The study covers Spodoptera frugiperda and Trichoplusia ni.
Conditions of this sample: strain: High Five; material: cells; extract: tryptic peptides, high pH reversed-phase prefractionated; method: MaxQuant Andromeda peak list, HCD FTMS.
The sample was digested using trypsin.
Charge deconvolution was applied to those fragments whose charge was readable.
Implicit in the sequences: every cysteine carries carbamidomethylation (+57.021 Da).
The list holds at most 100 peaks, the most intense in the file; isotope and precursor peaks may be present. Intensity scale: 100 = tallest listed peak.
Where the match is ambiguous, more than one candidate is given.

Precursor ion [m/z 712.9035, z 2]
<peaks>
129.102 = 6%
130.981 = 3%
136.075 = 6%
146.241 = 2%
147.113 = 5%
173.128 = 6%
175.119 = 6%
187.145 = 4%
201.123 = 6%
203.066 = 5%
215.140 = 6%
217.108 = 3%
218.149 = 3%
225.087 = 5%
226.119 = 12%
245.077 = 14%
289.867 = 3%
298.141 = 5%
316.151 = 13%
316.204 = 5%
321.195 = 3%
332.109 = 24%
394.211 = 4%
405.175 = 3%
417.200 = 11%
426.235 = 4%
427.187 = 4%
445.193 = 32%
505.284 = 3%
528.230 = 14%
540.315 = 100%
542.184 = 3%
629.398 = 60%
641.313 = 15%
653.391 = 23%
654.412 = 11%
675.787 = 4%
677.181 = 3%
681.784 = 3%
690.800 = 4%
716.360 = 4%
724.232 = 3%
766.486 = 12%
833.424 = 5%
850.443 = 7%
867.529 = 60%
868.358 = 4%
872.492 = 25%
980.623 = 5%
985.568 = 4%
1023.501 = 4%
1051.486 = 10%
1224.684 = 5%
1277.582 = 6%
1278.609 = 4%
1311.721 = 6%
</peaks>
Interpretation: ISDEITIIPQPAK (very strong)
Modified residues: none
Calculated mass: 1423.7922 Da
Error: +0.1 ppm
Backbone bonds with an ion: 10 of 12
Neutral mass: 1423.792 Da
Order not fixed by the main ion series: P9-P11
Peak identities: 129.102 y1-H2O | 147.113 y1 | 173.128 a2 | 187.145 int IT-CO | 201.123 b2 | 203.066 int SD | 215.140 int IT | 218.149 y2 | 226.119 int PQ | 245.077 int DE | 298.141 b3-H2O | 316.151 b3 | 332.109 int SDE | 394.211 int PQPA | 417.200 a4 | 426.235 y4-NH3 | 427.187 b4-H2O | 445.193 b4 | 540.315 y5 | 641.313 b6-H2O | 653.391 y6 | 766.486 y7 | 867.529 y8 | 980.623 y9 | 1224.684 y11 | 1311.721 y12